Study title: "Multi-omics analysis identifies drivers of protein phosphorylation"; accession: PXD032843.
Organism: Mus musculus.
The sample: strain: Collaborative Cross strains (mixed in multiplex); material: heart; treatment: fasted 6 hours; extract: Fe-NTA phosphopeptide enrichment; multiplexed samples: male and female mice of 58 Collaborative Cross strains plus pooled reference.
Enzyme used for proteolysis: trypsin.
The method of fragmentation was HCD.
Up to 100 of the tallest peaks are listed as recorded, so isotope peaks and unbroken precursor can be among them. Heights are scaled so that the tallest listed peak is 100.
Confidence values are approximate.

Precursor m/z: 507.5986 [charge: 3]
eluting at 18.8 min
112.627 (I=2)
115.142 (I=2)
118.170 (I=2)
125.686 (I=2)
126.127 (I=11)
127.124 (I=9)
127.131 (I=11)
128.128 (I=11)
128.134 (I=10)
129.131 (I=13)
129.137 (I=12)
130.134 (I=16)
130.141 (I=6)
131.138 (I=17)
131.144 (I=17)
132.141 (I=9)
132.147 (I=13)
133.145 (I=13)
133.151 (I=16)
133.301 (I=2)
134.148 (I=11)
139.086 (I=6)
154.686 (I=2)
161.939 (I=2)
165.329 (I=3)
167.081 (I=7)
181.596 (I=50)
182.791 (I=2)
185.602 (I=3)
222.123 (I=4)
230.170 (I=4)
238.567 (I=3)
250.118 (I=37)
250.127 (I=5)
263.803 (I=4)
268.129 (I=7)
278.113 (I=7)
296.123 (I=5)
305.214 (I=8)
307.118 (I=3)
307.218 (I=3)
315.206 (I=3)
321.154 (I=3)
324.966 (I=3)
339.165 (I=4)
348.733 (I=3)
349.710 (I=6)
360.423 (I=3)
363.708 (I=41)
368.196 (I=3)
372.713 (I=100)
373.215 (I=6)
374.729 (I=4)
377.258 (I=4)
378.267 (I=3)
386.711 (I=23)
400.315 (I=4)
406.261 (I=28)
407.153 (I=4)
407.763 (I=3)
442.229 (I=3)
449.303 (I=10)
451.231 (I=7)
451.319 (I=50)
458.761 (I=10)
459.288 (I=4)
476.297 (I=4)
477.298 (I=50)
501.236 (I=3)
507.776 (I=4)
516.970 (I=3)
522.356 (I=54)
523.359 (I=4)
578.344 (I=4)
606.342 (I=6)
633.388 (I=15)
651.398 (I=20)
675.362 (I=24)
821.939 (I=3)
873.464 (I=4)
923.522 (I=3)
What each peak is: 451.319 [y1], 522.356 [y2], 651.398 [y3], 374.729 [y4++], 406.261 [b1], 477.298 [b2], 606.342 [b3], 633.388 [y3-H2O], 459.288 [b2-H2O], 675.362 [b4-H3PO4], 378.267 [a1], 449.303 [a2], 578.344 [a3], 305.214 [tag ion], 126.127 [tag reporter], 127.124 [tag reporter], 127.131 [tag reporter], 128.128 [tag reporter], 128.134 [tag reporter], 129.131 [tag reporter], 129.137 [tag reporter], 130.134 [tag reporter], 130.141 [tag reporter], 131.138 [tag reporter], 131.144 [tag reporter], 132.141 [tag reporter], 132.147 [tag reporter], 133.145 [tag reporter], 133.151 [tag reporter], 134.148 [tag reporter], 523.359 [y2 isotope]
Peptide call: (tmtpro)-TAES(ph)PEAK(tmtpro)
Assignment confidence: 99%
Also possible: none in contention
Theoretical neutral mass: 1519.7780 Da
Precursor error: -2.7 ppm
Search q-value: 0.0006
From protein: Titin (Ttn, A2ASS6)
Organism: Mus musculus
Neutral mass: 1519.774 Da
Order not fixed by the main ion series: none